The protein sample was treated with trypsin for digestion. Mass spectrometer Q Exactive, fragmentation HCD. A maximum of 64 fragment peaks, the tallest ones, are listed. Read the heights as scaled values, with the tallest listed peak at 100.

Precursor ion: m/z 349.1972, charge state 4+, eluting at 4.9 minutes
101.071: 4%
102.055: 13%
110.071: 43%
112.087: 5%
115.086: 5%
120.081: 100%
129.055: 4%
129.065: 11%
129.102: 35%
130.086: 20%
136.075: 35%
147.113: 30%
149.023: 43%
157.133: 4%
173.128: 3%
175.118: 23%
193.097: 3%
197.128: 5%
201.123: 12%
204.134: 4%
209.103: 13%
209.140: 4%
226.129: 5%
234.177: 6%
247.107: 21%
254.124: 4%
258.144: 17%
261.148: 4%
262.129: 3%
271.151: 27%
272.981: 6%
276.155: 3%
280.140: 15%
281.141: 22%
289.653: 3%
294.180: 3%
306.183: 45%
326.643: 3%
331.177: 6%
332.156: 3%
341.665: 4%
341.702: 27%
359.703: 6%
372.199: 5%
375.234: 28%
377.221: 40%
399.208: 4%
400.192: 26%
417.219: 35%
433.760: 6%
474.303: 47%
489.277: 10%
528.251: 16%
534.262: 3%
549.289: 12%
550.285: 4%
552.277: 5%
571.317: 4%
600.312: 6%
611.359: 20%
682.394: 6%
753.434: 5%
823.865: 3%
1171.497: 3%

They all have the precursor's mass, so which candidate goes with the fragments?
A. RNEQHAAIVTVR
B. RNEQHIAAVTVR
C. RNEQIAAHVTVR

C fits best.

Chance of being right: 99%
Labelled peaks: imm. Q at 101.071, imm. E at 102.055, imm. H at 110.071, imm. R-NH3 at 112.087, internal VT-CO at 173.128, y1 at 175.118, internal VT at 201.123, internal AH at 209.103, b2-NH3 at 254.124, b2 at 271.151, internal AAH at 280.140, y5(2+) at 306.183, y6(2+) at 341.702, a3 at 372.199, y3 at 375.234, y7(2+) at 377.221, b3 at 400.192, y8(2+) at 433.760, y4 at 474.303, y9-NH3(2+) at 489.277, b4 at 528.251, b10-NH3(2+) at 552.277, y5 at 611.359, y6 at 682.394, y7 at 753.434